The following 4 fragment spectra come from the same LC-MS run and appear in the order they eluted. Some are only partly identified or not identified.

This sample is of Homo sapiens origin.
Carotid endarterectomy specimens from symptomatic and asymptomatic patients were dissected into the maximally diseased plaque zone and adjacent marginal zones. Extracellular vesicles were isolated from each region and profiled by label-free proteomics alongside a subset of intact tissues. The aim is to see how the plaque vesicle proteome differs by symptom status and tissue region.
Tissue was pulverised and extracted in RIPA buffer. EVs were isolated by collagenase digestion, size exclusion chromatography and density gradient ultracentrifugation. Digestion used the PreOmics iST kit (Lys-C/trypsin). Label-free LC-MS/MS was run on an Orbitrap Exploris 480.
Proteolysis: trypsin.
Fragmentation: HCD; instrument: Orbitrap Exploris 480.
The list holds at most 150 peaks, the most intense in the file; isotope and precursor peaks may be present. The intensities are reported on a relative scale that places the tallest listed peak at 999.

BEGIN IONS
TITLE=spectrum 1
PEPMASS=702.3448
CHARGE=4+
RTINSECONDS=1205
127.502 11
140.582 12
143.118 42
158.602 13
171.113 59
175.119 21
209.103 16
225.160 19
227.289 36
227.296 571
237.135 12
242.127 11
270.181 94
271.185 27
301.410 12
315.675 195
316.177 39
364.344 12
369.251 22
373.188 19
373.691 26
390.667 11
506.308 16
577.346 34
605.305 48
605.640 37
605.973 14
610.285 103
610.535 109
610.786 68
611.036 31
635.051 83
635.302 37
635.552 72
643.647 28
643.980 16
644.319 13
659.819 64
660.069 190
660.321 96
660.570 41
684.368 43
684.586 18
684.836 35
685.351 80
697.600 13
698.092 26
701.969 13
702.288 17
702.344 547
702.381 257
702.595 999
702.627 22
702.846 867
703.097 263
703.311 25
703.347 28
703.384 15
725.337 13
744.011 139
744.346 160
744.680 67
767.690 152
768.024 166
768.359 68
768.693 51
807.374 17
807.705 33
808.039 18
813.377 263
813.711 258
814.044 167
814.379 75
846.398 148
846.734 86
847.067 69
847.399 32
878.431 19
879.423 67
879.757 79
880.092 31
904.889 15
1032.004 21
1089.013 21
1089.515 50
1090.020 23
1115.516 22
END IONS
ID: AVVVHAGEDDLGRGGNQASVEN[+0.9840]GNAGRR - 90%
Calculated monoisotopic mass: 2805.3502 Da
Precursor error: -0.1 ppm
Matched intensity: 79%
Identified fragments:
y(1) 175.119
y(6)^2 315.675
y(7)^2 373.188
y(18)^3 605.305
y(19)^3 643.647
y(22)^2 1115.516
y(22)^3 744.011
y(23)^3 767.690
y(24)^3 813.377
y(25)^3 846.398
y(25)^4 635.051
y(26)^3 879.423
y(26)^4 659.819
y(27)^4 684.586
b(2) 171.113
b(3) 270.181
b(4) 369.251
b(5) 506.308
b(6) 577.346
b(9) 878.431
b(22)^2 1089.013
a(2) 143.118
parent-NH3^4 698.092
parent^4 702.344
HA internal 209.103
VH internal 237.135
b(3) M+1 271.185
y(6)^2 M+1 316.177
y(18)^3 M+1 605.640
y(18)^3 M+2 605.973
y(25)^4 M+1 635.302
y(25)^4 M+2 635.552
y(19)^3 M+1 643.980
y(19)^3 M+2 644.319
y(26)^4 M+1 660.069
y(26)^4 M+2 660.321
y(26)^4 M+3 660.570
y(27)^4 M+1 684.836
parent^4 M+1 702.595
parent^4 M+2 702.846
parent^4 M+3 703.097
y(22)^3 M+1 744.346
y(22)^3 M+2 744.680
y(23)^3 M+1 768.024
y(23)^3 M+2 768.359
y(23)^3 M+3 768.693
y(24)^3 M+1 813.711
y(24)^3 M+2 814.044
y(24)^3 M+3 814.379
y(25)^3 M+1 846.734
y(25)^3 M+2 847.067
y(25)^3 M+3 847.399
y(26)^3 M+1 879.757
y(26)^3 M+2 880.092
b(22)^2 M+1 1089.515
b(22)^2 M+2 1090.020

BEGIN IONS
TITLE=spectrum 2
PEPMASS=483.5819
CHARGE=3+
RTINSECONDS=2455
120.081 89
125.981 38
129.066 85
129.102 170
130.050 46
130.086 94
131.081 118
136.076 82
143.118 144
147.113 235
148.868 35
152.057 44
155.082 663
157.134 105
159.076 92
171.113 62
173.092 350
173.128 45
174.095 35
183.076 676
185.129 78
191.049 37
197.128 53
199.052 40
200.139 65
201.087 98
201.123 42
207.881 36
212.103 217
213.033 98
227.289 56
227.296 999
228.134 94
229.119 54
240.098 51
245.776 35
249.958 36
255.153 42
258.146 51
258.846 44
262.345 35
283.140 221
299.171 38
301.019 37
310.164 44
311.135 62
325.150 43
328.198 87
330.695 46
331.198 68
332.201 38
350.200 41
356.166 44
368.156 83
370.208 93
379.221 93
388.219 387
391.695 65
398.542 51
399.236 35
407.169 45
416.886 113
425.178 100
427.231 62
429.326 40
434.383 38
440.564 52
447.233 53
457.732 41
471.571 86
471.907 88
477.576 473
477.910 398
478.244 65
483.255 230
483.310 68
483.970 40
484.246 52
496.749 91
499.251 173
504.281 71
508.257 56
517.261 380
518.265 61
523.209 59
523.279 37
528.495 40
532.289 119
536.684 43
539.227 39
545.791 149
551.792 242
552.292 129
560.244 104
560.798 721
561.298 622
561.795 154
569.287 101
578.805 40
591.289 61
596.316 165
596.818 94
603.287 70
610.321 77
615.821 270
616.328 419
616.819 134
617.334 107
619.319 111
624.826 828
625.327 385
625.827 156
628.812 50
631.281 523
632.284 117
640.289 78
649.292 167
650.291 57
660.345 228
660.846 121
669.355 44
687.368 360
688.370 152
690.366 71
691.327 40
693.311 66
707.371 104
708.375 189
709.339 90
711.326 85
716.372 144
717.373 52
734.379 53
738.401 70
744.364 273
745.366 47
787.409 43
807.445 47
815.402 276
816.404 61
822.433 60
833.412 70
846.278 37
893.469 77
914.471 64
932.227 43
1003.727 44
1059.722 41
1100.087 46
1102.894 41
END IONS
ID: not identified

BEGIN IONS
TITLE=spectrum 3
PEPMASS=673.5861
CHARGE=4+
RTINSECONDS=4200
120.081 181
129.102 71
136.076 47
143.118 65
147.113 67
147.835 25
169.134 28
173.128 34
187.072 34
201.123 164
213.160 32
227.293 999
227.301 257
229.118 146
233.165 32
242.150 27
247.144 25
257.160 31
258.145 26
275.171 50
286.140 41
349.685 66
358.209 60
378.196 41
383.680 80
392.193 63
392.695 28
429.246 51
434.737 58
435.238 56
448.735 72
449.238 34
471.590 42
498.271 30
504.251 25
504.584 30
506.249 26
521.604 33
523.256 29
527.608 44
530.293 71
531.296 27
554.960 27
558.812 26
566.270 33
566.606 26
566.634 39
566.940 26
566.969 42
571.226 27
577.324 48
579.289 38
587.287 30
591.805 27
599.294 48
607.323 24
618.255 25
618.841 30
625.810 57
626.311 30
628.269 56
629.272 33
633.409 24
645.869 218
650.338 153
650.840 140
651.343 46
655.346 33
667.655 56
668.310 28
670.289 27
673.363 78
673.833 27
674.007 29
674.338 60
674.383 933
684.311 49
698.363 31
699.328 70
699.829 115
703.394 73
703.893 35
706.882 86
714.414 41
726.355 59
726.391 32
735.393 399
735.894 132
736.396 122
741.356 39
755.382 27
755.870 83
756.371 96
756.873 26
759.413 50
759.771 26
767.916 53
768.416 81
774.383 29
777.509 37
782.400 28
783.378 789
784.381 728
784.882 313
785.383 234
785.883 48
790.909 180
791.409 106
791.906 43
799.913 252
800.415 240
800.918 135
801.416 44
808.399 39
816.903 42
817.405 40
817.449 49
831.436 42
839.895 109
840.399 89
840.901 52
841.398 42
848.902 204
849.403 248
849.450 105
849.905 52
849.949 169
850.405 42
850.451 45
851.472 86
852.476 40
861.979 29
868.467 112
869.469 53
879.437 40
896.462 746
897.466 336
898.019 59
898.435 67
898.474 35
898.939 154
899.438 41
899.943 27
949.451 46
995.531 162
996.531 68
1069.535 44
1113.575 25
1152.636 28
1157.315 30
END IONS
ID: VIHDNFGIVEGLM[+15.9949]TTVHAITAT[+79.9663]QK - 90%; else VIHDNFGIVEGLM[+15.9949]TTVHAIT[+79.9663]ATQK - 10%
The peaks do not settle the modification site.
Calculated monoisotopic mass: 2690.3139 Da
Precursor error: +0.5 ppm
Matched intensity: 62%
Identified fragments, assuming the first:
y(1) 147.113
y(2) 275.171
y(5) 628.269
y(6) 741.356
y(8) 949.451
y(11)^2 625.810
y(12)^2 699.328
y(13)^2 755.870
y(13)^3 504.251
y(14)^3 523.256
y(15)^2 848.902
y(15)^3 566.270
y(16)^2 898.435
y(16)^3 599.294
b(2) 213.160
b(5) 579.289
b(6) 726.355
b(7) 783.378
b(7)^2 392.193
b(8) 896.462
b(8)^2 448.735
b(9) 995.531
b(9)^2 498.271
y(1)-H2O 129.102
y(2)-H2O 257.160
y(2)-NH3 258.145
y(3)-H3PO4 358.209
y(4)-H3PO4 429.246
y(5)-H3PO4 530.293
y(7)-H3PO4 714.414
y(8)-H3PO4 851.472
y(11)-H3PO4 1152.636
y(12)-H3PO4^2 650.338
y(13)-H3PO4^2 706.882
y(14)-H3PO4^2 735.393
y(15)-H3PO4^2 799.913
y(15)-CH4SO^2 816.903
y(15)-H2O^2 839.895
y(16)-H3PO4^2 849.450
b(7)-NH3^2 383.680
b(8)-NH3 879.437
a(6) 698.363
a(7) 755.382
a(8) 868.467
TV-CO internal 173.128
EG internal 187.072
TV internal 201.123
VE internal 229.118
VEG internal 286.140
F immonium 120.081
b(7)^2 M+1 392.695
b(8)^2 M+1 449.238
y(13)^3 M+1 504.584
y(5)-H3PO4 M+1 531.296
y(15)^3 M+1 566.606
y(15)^3 M+2 566.940
y(11)^2 M+1 626.311
y(5) M+1 629.272
y(12)-H3PO4^2 M+1 650.840
y(12)-H3PO4^2 M+2 651.343
y(12)^2 M+1 699.829
y(14)-H3PO4^2 M+1 735.894
y(14)-H3PO4^2 M+2 736.396
y(13)^2 M+1 756.371
y(13)^2 M+2 756.873
b(7) M+1 784.381
b(7) M+2 785.383
y(15)-H3PO4^2 M+1 800.415
y(15)-H3PO4^2 M+2 800.918
y(15)-H3PO4^2 M+3 801.416
y(15)-CH4SO^2 M+1 817.405
y(15)-H2O^2 M+1 840.399
y(15)-H2O^2 M+2 840.901
y(15)-H2O^2 M+3 841.398
y(15)^2 M+1 849.403
y(15)^2 M+2 849.905
y(16)-H3PO4^2 M+1 849.949
y(15)^2 M+3 850.405
y(16)-H3PO4^2 M+2 850.451
y(8)-H3PO4 M+1 852.476
a(8) M+1 869.469
b(8) M+1 897.466
b(8) M+2 898.474
b(9) M+1 996.531

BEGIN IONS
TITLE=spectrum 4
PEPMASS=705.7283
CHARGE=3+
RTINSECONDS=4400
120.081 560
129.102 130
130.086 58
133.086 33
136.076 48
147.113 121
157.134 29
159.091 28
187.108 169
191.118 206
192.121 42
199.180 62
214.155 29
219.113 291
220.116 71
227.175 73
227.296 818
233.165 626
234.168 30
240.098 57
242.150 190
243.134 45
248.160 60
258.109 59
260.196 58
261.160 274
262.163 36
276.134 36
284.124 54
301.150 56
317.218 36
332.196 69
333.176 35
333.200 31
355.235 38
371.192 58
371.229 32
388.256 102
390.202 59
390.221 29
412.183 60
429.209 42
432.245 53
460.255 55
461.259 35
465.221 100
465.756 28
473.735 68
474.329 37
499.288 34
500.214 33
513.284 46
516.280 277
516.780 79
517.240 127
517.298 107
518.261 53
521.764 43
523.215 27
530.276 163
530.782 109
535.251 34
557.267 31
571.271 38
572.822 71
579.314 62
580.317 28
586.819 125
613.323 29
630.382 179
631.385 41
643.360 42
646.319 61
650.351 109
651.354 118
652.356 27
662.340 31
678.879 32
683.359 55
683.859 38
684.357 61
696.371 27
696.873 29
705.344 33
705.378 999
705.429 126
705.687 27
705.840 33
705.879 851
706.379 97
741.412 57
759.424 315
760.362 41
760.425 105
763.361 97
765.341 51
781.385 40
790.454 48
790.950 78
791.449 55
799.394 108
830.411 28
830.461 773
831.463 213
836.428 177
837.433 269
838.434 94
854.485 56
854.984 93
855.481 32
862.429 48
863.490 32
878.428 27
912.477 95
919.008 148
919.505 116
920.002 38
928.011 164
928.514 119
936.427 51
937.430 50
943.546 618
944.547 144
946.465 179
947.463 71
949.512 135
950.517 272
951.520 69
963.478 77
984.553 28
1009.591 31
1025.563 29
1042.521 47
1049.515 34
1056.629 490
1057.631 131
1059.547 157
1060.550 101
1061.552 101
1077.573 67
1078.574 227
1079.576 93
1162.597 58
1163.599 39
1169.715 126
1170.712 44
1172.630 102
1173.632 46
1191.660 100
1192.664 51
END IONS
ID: FLEQQNK[+58.0055]ILLAELEQLK - 75%
Identified fragments:
y(1) 147.113
y(2) 260.196
y(3) 388.256
y(4) 517.298
y(5) 630.382
y(6) 759.424
y(7) 830.461
y(8) 943.546
y(9) 1056.629
y(10) 1169.715
y(14)^2 863.490
y(15)^2 928.011
y(16)^2 984.553
b(2) 261.160
b(3) 390.202
b(4) 518.261
b(5) 646.319
b(6) 760.362
b(7) 946.465
b(7)^2 473.735
b(8) 1059.547
b(8)^2 530.276
b(9) 1172.630
b(9)^2 586.819
b(10)^2 643.360
b(11)^2 678.879
y(1)-H2O 129.102
y(1)-NH3 130.086
y(3)-NH3 371.229
y(4)-H2O 499.288
y(6)-H2O 741.412
y(13)-H2O^2 790.454
y(14)-H2O^2 854.485
y(14)-NH3^2 854.984
y(15)-H2O^2 919.008
b(7)-NH3^2 465.221
b(8)-NH3 1042.521
b(8)-NH3^2 521.764
a(2) 233.165
IL-CO internal 199.180
QL-CO internal 214.155
IL internal 227.175
EQ-H2O internal 240.098
QL internal 242.150
LE internal 243.134
EQ internal 258.109
NK[+58.0055] internal 301.150
LEQ internal 371.192
QNK[+58.0055] internal 429.209
QQNK[+58.0055] internal 557.267
F immonium 120.081
a(2) M+1 234.168
b(2) M+1 262.163
b(8)^2 M+1 530.782
y(5) M+1 631.385
y(6) M+1 760.425
y(13)-H2O^2 M+1 790.950
y(13)-H2O^2 M+2 791.449
y(7) M+1 831.463
y(14)-NH3^2 M+1 855.481
y(15)-H2O^2 M+1 919.505
y(15)-H2O^2 M+2 920.002
y(15)^2 M+1 928.514
y(8) M+1 944.547
b(7) M+1 947.463
y(9) M+1 1057.631
b(8) M+1 1060.550
b(8) M+2 1061.552
y(10) M+1 1170.712
b(9) M+1 1173.632